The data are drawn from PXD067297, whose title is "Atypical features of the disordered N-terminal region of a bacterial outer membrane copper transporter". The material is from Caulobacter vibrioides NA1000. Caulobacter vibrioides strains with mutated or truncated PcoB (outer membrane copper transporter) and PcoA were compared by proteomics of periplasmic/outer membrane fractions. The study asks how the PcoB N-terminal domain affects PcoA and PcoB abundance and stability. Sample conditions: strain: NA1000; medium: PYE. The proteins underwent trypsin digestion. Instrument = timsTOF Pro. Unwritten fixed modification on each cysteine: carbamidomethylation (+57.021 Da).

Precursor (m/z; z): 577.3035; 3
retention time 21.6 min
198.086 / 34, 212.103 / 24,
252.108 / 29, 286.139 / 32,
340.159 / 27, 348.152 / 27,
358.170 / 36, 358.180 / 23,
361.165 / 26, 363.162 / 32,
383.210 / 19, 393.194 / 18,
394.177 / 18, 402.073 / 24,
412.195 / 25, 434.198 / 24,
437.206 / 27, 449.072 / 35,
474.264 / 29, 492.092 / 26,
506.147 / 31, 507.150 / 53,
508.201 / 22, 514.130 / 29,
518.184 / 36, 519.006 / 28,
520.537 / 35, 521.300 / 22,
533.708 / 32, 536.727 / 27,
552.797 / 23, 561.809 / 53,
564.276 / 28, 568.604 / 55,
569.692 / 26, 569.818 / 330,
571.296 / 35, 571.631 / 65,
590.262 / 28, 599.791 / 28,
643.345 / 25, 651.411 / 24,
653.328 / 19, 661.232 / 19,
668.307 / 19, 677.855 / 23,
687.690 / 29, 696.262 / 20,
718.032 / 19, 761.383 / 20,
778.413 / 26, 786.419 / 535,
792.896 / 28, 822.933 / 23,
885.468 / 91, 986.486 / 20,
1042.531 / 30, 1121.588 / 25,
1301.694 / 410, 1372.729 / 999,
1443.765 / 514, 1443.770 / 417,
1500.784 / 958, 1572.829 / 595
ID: SAAGAAYPRPVASGEAVR (prob. 0.99)
Modifications: none | Formula: C74H120N24O24 | Calculated monoisotopic mass: 1728.8907 Da | Precursor error: -1.2 ppm | Share of listed intensity explained: 63% | Backbone bonds with an ion: 9 of 17 | From protein: Molybdopterin molybdenumtransferase (CCNA_03315, A0A0H3CCZ0) | Termini: one end was not made by the enzyme | Residues the ladder does not order: S1-A2, P10-G14, E15-R18
Fragment annotation:
198.086 / 34 <unknown>, 212.103 / 24 <b3-H2O>,
252.108 / 29 <unknown>, 286.139 / 32 <unknown>,
340.159 / 27 <b5-H2O>, 348.152 / 27 <unknown>,
358.170 / 36 <b5>, 358.180 / 23 <unknown>,
361.165 / 26 <unknown>, 363.162 / 32 <unknown>,
383.210 / 19 <unknown>, 393.194 / 18 <unknown>,
394.177 / 18 <unknown>, 402.073 / 24 <unknown>,
412.195 / 25 <unknown>, 434.198 / 24 <unknown>,
437.206 / 27 <unknown>, 449.072 / 35 <unknown>,
474.264 / 29 <y4>, 492.092 / 26 <unknown>,
506.147 / 31 <unknown>, 507.150 / 53 <unknown>,
508.201 / 22 <unknown>, 514.130 / 29 <unknown>,
518.184 / 36 <unknown>, 519.006 / 28 <unknown>,
520.537 / 35 <unknown>, 521.300 / 22 <y10^2+>,
533.708 / 32 <unknown>, 536.727 / 27 <unknown>,
552.797 / 23 <unknown>, 561.809 / 53 <unknown>,
564.276 / 28 <unknown>, 568.604 / 55 <unknown>,
569.692 / 26 <unknown>, 569.818 / 330 <y11^2+>,
571.296 / 35 <precursor-H2O^3+>, 571.631 / 65 <precursor-NH3^3+>,
590.262 / 28 <unknown>, 599.791 / 28 <unknown>,
643.345 / 25 <unknown>, 651.411 / 24 <unknown>,
653.328 / 19 <unknown>, 661.232 / 19 <unknown>,
668.307 / 19 <unknown>, 677.855 / 23 <y13-H2O^2+>,
687.690 / 29 <unknown>, 696.262 / 20 <unknown>,
718.032 / 19 <unknown>, 761.383 / 20 <unknown>,
778.413 / 26 <unknown>, 786.419 / 535 <y16^2+>,
792.896 / 28 <unknown>, 822.933 / 23 <unknown>,
885.468 / 91 <y9>, 986.486 / 20 <unknown>,
1042.531 / 30 <unknown>, 1121.588 / 25 <y11-NH3>,
1301.694 / 410 <y12>, 1372.729 / 999 <y13>,
1443.765 / 514 <unknown>, 1443.770 / 417 <y14>,
1500.784 / 958 <y15>, 1572.829 / 595 <unknown>